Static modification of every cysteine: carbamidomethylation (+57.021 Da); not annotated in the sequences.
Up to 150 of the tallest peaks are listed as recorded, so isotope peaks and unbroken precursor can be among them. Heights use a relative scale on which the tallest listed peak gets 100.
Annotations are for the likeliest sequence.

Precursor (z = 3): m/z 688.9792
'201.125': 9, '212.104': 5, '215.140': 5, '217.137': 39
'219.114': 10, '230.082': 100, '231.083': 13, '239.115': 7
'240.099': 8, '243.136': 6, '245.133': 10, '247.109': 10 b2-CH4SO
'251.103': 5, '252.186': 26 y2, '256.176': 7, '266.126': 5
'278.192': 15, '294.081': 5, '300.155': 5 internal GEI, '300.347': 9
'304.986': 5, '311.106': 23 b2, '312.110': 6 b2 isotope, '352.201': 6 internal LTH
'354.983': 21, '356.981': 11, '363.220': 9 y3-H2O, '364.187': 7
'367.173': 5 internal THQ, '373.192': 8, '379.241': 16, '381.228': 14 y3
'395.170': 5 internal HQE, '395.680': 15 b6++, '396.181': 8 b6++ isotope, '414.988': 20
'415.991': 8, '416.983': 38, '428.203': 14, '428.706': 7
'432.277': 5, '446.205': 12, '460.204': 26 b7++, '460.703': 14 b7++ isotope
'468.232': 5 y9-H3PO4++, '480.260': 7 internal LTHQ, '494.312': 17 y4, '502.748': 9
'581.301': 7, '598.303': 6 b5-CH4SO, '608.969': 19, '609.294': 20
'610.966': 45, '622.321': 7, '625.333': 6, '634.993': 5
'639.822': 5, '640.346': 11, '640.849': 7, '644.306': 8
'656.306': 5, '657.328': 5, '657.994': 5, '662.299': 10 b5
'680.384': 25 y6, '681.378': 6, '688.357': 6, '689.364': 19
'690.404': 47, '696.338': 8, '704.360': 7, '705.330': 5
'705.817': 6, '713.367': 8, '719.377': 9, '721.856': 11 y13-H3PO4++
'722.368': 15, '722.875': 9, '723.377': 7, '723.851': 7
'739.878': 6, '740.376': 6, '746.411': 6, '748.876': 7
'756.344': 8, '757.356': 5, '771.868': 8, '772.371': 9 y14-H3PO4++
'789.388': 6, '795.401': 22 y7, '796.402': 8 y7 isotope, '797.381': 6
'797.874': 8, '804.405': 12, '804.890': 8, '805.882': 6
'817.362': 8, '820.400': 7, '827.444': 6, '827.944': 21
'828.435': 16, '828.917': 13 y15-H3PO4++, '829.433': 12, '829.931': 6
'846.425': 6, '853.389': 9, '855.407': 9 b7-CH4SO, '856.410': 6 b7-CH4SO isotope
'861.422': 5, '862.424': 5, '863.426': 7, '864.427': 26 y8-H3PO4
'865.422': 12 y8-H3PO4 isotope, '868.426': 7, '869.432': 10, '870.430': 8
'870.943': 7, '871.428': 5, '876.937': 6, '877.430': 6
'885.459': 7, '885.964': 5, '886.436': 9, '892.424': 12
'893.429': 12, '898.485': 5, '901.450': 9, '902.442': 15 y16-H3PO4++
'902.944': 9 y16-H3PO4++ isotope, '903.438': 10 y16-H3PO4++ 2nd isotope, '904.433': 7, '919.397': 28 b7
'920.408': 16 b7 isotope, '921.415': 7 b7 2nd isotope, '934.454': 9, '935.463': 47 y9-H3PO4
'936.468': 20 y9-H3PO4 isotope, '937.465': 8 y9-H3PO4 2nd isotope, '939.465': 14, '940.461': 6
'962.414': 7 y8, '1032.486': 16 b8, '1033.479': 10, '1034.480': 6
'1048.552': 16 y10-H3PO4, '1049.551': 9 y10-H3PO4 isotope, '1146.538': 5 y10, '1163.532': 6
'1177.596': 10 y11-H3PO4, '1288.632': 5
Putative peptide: YM(ox)LTHQELAS(ph)DGEIETK(+4) - 0.99
Modified residues: oxidation on M2, phosphorylation on S10 and a SILAC label on K17
Molecular formula: C84H130[2H]4N21O35PS
Calculated mass: 2063.9061 Da
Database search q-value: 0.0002
From protein: Kinesin-like protein KIF23 (KIF23, Q02241)
Residues: 858-874
Organism: Homo sapiens

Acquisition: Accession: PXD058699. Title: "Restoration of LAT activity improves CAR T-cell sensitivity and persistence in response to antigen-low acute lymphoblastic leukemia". Sample from Homo sapiens. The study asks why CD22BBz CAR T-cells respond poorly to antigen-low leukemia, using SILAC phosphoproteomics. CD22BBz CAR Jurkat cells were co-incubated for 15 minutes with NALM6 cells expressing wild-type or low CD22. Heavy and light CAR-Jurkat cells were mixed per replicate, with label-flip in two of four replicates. The peptides result from digestion with trypsin. Instrument: Q Exactive HF-X, HCD.